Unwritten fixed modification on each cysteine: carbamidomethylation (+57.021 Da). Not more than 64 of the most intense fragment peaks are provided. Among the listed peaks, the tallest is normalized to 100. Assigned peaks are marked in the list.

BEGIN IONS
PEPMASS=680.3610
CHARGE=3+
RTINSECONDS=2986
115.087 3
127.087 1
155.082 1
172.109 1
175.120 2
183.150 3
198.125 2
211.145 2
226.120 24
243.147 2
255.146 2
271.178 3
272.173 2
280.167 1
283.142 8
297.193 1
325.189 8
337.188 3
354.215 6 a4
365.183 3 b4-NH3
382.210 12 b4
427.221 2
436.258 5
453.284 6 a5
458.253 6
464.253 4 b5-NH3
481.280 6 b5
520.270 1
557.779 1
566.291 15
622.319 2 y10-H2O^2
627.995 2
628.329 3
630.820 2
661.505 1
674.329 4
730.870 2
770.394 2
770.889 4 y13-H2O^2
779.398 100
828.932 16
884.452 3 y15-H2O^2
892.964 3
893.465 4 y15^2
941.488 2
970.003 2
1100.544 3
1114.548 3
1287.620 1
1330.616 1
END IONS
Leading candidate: VGPQVPLSEPGFRRRESQ
Match confidence: low
Also possible: -

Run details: The sample is from Homo sapiens. Fragmentation | HCD.